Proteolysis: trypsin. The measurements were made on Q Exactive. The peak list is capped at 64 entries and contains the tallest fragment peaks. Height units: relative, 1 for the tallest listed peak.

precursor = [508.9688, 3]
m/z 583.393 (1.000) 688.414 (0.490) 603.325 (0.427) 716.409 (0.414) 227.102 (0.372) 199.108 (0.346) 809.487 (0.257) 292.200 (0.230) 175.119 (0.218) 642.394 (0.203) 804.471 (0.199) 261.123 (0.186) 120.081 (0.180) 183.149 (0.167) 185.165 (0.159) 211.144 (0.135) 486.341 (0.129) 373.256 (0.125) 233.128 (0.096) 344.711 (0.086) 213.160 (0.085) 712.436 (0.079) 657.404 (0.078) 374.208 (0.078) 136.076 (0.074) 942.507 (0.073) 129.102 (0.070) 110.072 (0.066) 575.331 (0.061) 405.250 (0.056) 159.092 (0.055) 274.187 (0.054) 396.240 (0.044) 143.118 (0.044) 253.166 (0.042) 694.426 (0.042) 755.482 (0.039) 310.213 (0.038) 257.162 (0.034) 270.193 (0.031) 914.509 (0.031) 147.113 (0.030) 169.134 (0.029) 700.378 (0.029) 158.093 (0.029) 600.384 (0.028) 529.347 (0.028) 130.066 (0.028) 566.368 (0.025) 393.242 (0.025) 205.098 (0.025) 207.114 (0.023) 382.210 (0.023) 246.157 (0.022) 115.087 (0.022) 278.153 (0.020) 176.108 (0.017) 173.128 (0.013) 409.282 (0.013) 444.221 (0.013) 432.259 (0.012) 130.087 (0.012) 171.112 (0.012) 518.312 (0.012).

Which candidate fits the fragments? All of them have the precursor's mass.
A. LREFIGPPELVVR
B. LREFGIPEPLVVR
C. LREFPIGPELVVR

Answer B: LREFGIPEPLVVR. Count of matched b and y ions: 9 for A, 13 for B and 6 for C.

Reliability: very high
Assignments: y(1) (175.119) | y(2) (274.187) | y(3) (373.256) | y(4) (486.341) | y(5) (583.393) | y(5)++ (292.200) | y(6) (712.436) | y(7) (809.487) | y(7)++ (405.250) | b(2) (270.193) | b(5) (603.325) | b(6) (716.409) | b(8) (942.507) | y(1)-NH3 (158.093) | y(2)-NH3 (257.162) | y(5)-NH3 (566.368) | y(6)-H2O (694.426) | y(7)-H2O++ (396.240) | b(2)-NH3 (253.166) | b(3)-NH3 (382.210) | a(5) (575.331) | a(6) (688.414) | a(8) (914.509) | GI-CO internal (143.118) | GI internal (171.112) | IP-CO internal (183.149) | PE-CO internal (199.108) | FG internal (205.098) | IP internal (211.144) | PE internal (227.102) | PLV internal (310.213) | PLVV internal (409.282) | imm F (120.081)
Another precursor seems to contribute: IVFGAGALLR [z=2] - b(2) (213.160) | y(5) (529.347) | y(6) (600.384) | y(7) (657.404) | y(8) (804.471)